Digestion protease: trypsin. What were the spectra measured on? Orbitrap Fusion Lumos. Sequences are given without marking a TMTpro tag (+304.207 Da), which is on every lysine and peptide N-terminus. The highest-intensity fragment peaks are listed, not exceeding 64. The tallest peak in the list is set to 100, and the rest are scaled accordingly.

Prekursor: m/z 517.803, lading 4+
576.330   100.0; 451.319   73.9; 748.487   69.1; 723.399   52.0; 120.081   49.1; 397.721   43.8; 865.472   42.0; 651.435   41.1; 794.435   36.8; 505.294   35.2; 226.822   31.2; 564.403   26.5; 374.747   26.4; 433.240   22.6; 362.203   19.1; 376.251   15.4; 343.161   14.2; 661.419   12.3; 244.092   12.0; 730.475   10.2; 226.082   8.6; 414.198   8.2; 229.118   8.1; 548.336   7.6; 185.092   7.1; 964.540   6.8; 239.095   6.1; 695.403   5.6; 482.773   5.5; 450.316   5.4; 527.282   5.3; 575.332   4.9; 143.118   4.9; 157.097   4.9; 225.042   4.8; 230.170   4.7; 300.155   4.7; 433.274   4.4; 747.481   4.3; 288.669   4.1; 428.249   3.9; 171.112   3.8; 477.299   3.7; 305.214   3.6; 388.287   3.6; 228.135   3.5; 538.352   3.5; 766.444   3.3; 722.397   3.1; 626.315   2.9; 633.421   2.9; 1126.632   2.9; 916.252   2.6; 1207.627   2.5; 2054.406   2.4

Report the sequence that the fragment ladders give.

Precursor m/z 517.803 at 4+ works out to 2067.183 Da neutral mass.

The y-ion series, read from the C-terminus, with a start of 19.018 (water plus a proton):
y1 451.319: +432.301 = K(+304.21)
y2 564.403: +113.084 = L/I
y3 651.435: +87.032 = S
y4 748.487: +97.052 = P
Intact peptide (MH+) less the final y ion: 1319.70 = a gap (residues unknown)

From a start of one proton (1.007), the b ions read from the N-terminal end:
b1 376.251: +375.244 = A with the terminal +304.21
b2 505.294: +129.043 = E
b3 576.330: +71.036 = A
b4 723.399: +147.069 = F
b5 794.435: +71.036 = A
b6 865.472: +71.037 = A
b7 964.540: +99.068 = V
b9 1207.627: +243.087 = tentatively D + Q, or E + N, or G + W, order unknown

From b 1207.627, y 748.487 and the neutral mass: 113.08 = L/I

From these steps alone: AEAFAAV[gap 243.087]LPSLK. Any L could be I.

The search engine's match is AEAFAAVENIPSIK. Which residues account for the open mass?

243.087: EN, 243.086 by calculation
Its calculated mass is 2067.186 Da, and the precursor gives 2067.183.

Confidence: high, 99%
Peak assignments: 451.319 -> y1+, 564.403 -> y2+, 651.435 -> y3+, 748.487 -> y4+, 374.747 -> y4++, 376.251 -> b1+, 505.294 -> b2+, 576.330 -> b3+, 723.399 -> b4+, 794.435 -> b5+, 865.472 -> b6+, 964.540 -> b7+, 1207.627 -> b9+, 633.421 -> y3-H2O+, 730.475 -> y4-H2O+, 477.299 -> a2+, 548.336 -> a3+, 695.403 -> a4+, 766.444 -> a5+, 143.118 -> AV-CO internal, 157.097 -> PS-CO internal, 171.112 -> AV internal, 185.092 -> PS internal, 226.082 -> EN-H2O internal, 228.135 -> NI internal, 229.118 -> VE internal, 244.092 -> EN internal, 300.155 -> AVE internal, 343.161 -> VEN internal, 414.198 -> AVEN internal, 120.081 -> imm. F, 305.214 -> tag ion